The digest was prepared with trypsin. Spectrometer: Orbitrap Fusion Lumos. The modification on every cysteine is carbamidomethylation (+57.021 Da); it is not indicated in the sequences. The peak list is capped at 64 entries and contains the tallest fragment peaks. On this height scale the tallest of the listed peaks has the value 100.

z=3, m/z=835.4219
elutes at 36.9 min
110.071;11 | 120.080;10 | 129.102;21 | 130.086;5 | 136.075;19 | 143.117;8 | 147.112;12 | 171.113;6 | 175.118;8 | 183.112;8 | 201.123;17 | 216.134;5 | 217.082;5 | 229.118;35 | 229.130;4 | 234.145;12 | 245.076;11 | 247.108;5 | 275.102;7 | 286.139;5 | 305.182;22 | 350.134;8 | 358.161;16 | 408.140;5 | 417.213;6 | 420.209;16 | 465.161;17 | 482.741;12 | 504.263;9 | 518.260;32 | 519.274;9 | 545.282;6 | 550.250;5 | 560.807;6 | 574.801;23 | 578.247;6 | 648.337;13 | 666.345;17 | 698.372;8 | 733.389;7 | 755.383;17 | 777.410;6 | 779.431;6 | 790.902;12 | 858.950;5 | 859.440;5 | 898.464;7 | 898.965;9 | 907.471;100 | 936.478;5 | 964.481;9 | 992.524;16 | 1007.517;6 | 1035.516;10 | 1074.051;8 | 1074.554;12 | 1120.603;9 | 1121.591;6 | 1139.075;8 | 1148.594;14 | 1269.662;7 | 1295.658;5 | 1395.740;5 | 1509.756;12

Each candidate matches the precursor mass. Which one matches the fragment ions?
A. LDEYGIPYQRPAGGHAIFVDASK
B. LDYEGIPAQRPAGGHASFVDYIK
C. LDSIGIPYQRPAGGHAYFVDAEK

Candidate A, LDEYGIPYQRPAGGHAIFVDASK. Matches among the b and y ions: 16 for A, 6 for B and 4 for C.

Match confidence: 99%
Fragment annotation: 907.471 = y(17)++, 229.118 = b(2), 305.182 = y(3), 129.102 = y(1)-H2O, 136.075 = immonium Y, 465.161 = internal DEYG, 666.345 = y(6), 201.123 = a(2), 358.161 = b(3), 420.209 = y(4), 992.524 = y(19)++, 648.337 = y(6)-H2O, 1074.554 = y(20)++ M+1, 147.112 = y(1), 234.145 = y(2), 245.076 = internal DE, 110.071 = immonium H, 120.080 = immonium F, 898.965 = y(17)-NH3++, 519.274 = y(5), 350.134 = internal EYG, 1074.051 = y(20)++, 143.117 = internal GI-CO, 898.464 = y(17)-H2O++, 1269.662 = y(13), 779.431 = y(7), 578.247 = b(5), 171.113 = internal GI, 777.410 = y(15)++, 545.282 = internal PYQR, 550.250 = a(5), 286.139 = internal VDA, 408.140 = internal DEY, 858.950 = y(16)++, 130.086 = y(1)-NH3, 216.134 = y(2)-H2O, 217.082 = internal DE-CO